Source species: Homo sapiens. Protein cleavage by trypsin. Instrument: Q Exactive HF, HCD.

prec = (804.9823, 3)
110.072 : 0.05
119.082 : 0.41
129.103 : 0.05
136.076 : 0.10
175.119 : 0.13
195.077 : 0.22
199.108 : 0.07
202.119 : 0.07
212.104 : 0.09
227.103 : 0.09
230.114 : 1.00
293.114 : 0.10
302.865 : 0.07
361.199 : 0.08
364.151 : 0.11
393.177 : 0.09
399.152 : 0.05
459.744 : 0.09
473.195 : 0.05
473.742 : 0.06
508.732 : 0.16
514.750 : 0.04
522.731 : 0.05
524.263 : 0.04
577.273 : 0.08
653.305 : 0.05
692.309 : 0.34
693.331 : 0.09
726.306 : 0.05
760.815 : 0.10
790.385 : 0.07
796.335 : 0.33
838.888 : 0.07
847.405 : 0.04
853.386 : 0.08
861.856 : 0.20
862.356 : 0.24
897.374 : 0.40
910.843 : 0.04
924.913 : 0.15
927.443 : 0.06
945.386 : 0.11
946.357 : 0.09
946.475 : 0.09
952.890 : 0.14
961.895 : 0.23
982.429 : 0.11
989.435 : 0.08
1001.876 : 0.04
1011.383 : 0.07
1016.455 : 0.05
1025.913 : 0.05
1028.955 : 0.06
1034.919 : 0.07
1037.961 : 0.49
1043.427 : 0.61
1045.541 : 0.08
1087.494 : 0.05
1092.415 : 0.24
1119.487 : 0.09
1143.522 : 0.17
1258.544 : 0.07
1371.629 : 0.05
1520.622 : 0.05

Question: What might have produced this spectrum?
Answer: TQYEAMAS(+79.97)SNMHEAEEWYR
Assignment confidence: good
Other contenders: TQYEAMASS(+79.97)NMHEAEEWYR (speculative)
These differ only in where the modification sits.

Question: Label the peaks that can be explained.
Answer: y1 at 175.119 | y3 at 524.263 | y4 at 653.305 | y6 at 853.386 | y7 at 982.429 | y8 at 1119.487 | y11++ at 726.306 | y14++ at 910.843 | y15++ at 946.357 | y17++ at 1092.415 | b2 at 230.114 | b3 at 393.177 | y12-H3PO4 at 1520.622 | y12-H3PO4++ at 760.815 | y13-H3PO4++ at 796.335 | y14-H3PO4++ at 861.856 | y15-H3PO4++ at 897.374 | y16-H3PO4++ at 961.895 | y16-H2O++ at 1001.876 | y17-H3PO4++ at 1043.427 | b2-H2O at 212.104 | a2 at 202.119 | internal YE at 293.114 | internal YEA at 364.151 | imm H at 110.072 | imm Y at 136.076 | y14-H3PO4++ isotope at 862.356

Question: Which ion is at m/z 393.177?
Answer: m/z 393.177: b3, the first 3 residues (TQY), charge 1+.

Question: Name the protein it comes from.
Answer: Glial fibrillary acidic protein (GFAP, P14136), residues 240 to 258.

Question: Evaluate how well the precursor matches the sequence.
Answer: The theoretical value, m/z 804.9802, yields a relative error of +2.6 ppm.